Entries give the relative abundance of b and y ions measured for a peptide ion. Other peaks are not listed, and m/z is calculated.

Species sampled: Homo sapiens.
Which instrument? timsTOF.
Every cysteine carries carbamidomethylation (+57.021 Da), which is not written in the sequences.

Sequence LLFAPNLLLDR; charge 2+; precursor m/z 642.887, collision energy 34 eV
* 227.1754 <5> (b2)
* 290.1459 <10> (y2)
* 374.2438 <14> (b3)
* 403.2299 <14> (y3)
* 445.2809 <10> (b4)
* 516.3140 <8> (y4)
* 629.3981 <5> (y5)
* 743.4410 <7> (y6)
* 769.4607 <7> (b7)
* 840.4938 <100> (y7)
* 911.5309 <19> (y8)
* 1058.5994 <16> (y9)
* 1171.6833 <10> (y10)

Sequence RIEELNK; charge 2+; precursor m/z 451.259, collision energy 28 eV
* 261.1557 <10> (y2)
* 374.2398 <16> (y3)
* 399.2350 <31> (b3)
* 503.2824 <15> (y4)
* 528.2776 <100> (b4)
* 632.3250 <16> (y5)
* 641.3617 <63> (b5)
* 745.4091 <10> (y6)
* 755.4046 <89> (b6)

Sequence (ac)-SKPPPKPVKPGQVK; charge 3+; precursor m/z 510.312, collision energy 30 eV
* 246.1812 <6> (y2)
* 355.1976 <8> (b3)
* 374.2398 <6> (y3)
* 426.7687 <5> (y8++)
* 431.2613 <7> (y4)
* 452.2504 <6> (b4)
* 490.8162 <10> (y9++)
* 501.3108 <15> (b9++)
* 528.3140 <51> (y5)
* 539.3426 <22> (y10++)
* 549.3031 <4> (b5)
* 587.8690 <100> (y11++)
* 636.3953 <81> (y12++)
* 642.3771 <7> (b12++)
* 656.4090 <13> (y6)
* 677.3981 <22> (b6)
* 691.9114 <7> (b13++)
* 755.4774 <7> (y7)
* 852.5302 <32> (y8)
* 873.5193 <4> (b8)
* 980.6251 <7> (y9)
* 1001.6143 <8> (b9)
* 1077.6779 <10> (y10)
* 1174.7307 <4> (y11)

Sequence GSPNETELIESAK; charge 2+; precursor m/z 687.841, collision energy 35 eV
* 305.1819 <69> (y3)
* 434.2245 <66> (y4)
* 485.1991 <49> (b5)
* 547.3086 <64> (y5)
* 586.2467 <100> (b6)
* 660.3926 <68> (y6)
* 715.2893 <64> (b7)
* 789.4352 <78> (y7)
* 828.3734 <32> (b8)
* 890.4829 <54> (y8)
* 941.4575 <62> (b9)
* 1019.5255 <84> (y9)
* 1070.5000 <39> (b10)
* 1133.5685 <63> (y10)
* 1230.6212 <44> (y11)

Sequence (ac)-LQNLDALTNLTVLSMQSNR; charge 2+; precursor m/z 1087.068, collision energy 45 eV
* 376.1939 <37> (y3)
* 398.2034 <76> (b3)
* 504.2525 <100> (y4)
* 635.2930 <48> (y5)
* 697.3515 <79> (b6)
* 722.3250 <98> (y6)
* 810.4356 <98> (b7)
* 835.4091 <28> (y7)
* 911.4833 <55> (b8)
* 934.4775 <73> (y8)
* 1025.5262 <89> (b9)
* 1035.5251 <84> (y9)
* 1138.6102 <61> (b10)
* 1239.6580 <69> (b11)
* 1262.6521 <35> (y11)
* 1363.6998 <63> (y12)
* 1451.8104 <49> (b13)

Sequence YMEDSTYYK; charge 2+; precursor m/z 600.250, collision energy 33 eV
* 295.1111 <43> (b2)
* 310.1761 <100> (y2)
* 473.2395 <42> (y3)
* 539.1806 <29> (b4)
* 574.2872 <55> (y4)
* 661.3192 <59> (y5)
* 776.3461 <47> (y6)
* 890.3237 <35> (b7)
* 905.3887 <95> (y7)
* 1036.4292 <67> (y8)

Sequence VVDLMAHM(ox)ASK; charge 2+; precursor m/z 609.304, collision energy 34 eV
* 234.1448 <12> (y2)
* 305.1819 <15> (y3)
* 314.1711 <40> (b3)
* 427.2551 <22> (b4)
* 452.2173 <19> (y4)
* 558.2956 <20> (b5)
* 589.2762 <58> (y5)
* 629.3327 <11> (b6)
* 660.3134 <89> (y6)
* 766.3916 <22> (b7)
* 791.3539 <83> (y7)
* 904.4379 <21> (y8)
* 913.4270 <12> (b8)
* 984.4641 <13> (b9)
* 1019.4648 <100> (y9)
* 1071.4962 <14> (b10)
* 1118.5333 <14> (y10)

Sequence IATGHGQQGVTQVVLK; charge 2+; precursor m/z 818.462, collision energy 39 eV
* 260.1969 <77> (y2)
* 359.2653 <38> (y3)
* 458.3337 <42> (y4)
* 480.2565 <84> (b5)
* 537.2780 <37> (b6)
* 586.3923 <29> (y5)
* 665.3365 <39> (b7)
* 687.4399 <33> (y6)
* 793.3951 <29> (b8)
* 843.5298 <37> (y8)
* 850.4166 <43> (b9)
* 971.5884 <22> (y9)
* 1050.5327 <67> (b11)
* 1099.6470 <32> (y10)
* 1156.6685 <49> (y11)
* 1178.5913 <64> (b12)
* 1277.6597 <32> (b13)
* 1376.7281 <100> (b14)

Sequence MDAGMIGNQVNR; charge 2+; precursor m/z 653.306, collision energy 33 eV
* 375.1333 <26> (b4)
* 506.1738 <75> (b5)
* 516.2889 <43> (y4)
* 619.2578 <43> (b6)
* 630.3318 <52> (y5)
* 687.3533 <100> (y6)
* 800.4373 <41> (y7)
* 931.4778 <28> (y8)
* 988.4993 <46> (y9)
* 1059.5364 <22> (y10)

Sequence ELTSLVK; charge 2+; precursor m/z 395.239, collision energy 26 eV
* 243.1339 <84> (b2)
* 246.1812 <59> (y2)
* 359.2653 <44> (y3)
* 446.2973 <64> (y4)
* 547.3450 <100> (y5)
* 660.4291 <77> (y6)

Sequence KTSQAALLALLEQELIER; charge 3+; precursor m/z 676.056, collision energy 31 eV
* 394.2191 <61> (y6++)
* 407.2451 <69> (b8++)
* 417.2456 <59> (y3)
* 442.7636 <32> (b9++)
* 445.2405 <59> (b4)
* 499.3057 <54> (b10++)
* 515.2824 <26> (y8++)
* 516.2776 <44> (b5)
* 530.3297 <75> (y4)
* 555.8477 <79> (b11++)
* 571.8244 <98> (y9++)
* 587.3148 <35> (b6)
* 620.3690 <53> (b12++)
* 659.3723 <100> (y5)
* 700.3988 <95> (b7)
* 748.9196 <71> (b14++)
* 787.4308 <89> (y6)
* 813.4829 <76> (b8)
* 884.5200 <37> (b9)
* 916.4734 <48> (y7)
* 997.6041 <65> (b10)
* 1029.5575 <27> (y8)
* 1110.6881 <52> (b11)
* 1213.6787 <47> (y10)
* 1239.7307 <45> (b12)

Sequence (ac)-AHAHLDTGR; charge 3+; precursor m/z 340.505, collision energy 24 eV
* 322.1510 <27> (b3)
* 333.1881 <77> (y3)
* 448.2150 <74> (y4)
* 453.7307 <100> (y8++)
* 561.2991 <49> (y5)
* 698.3580 <61> (y6)
* 769.3951 <41> (y7)

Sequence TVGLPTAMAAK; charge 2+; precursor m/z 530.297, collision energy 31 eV
* 258.1448 <23> (b3)
* 289.1870 <21> (y3)
* 371.2289 <23> (b4)
* 420.2275 <11> (y4)
* 491.2646 <17> (y5)
* 592.3123 <6> (y6)
* 689.3651 <100> (y7)
* 771.4069 <18> (b8)
* 802.4492 <19> (y8)
* 859.4706 <95> (y9)
* 913.4811 <13> (b10)